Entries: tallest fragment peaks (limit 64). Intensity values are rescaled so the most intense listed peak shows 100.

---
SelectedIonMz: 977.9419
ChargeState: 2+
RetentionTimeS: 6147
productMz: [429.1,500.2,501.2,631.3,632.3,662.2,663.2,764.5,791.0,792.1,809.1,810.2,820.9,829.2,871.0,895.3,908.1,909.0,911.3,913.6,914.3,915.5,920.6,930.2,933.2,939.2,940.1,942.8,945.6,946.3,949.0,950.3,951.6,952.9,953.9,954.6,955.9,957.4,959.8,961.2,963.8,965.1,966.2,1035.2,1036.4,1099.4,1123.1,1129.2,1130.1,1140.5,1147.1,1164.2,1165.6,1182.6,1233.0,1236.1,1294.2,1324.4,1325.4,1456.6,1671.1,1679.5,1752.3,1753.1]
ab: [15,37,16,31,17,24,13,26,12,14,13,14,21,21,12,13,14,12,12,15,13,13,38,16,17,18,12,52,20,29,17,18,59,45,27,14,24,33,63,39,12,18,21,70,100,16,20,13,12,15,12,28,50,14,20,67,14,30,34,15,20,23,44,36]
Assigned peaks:
ion	m/z
y4	662.2
y5 +F	809.1
y7 +PE	1035.2
y8 +E	1164.2
y9 +C[Carbamidomethyl]	1324.4
b4	429.1
b5 +A	500.2
b6 +M	631.3
b7 +C[Carbamidomethyl]	791.0
b5 13C	501.2
y4 13C	663.2
Shortlist: {"[Acetyl]-SGEIAMC[Carbamidomethyl]EPEFGNDK[TMT6plex]": 0.99}
Formula: C79[13C]4H128N19[15N]O30S2
Monoisotopic mass: 1953.8651 Da
Precursor mass error: +2.1 ppm
Share of listed intensity explained: 18%
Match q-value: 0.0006
Protein match: Aquaporin-8 (AQP8, O94778)
Neutral mass: 1953.869 Da
Residues the ladder does not order: S1-I4, P9-E10, G12-K15

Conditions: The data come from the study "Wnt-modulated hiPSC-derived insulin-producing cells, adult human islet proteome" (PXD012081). Biological source: Homo sapiens. Experimental condition: run type: fraction series; material: hiPSC-derived pancreatic endocrine cells and adult pancreatic islets (mixed in TMT pool); extract: basic pH reversed-phase peptide fraction. The enzyme used for digestion was trypsin. The measurements used Orbitrap Fusion as the mass spectrometer and CID for fragmentation. Fragment tolerance: 0.5 m/z.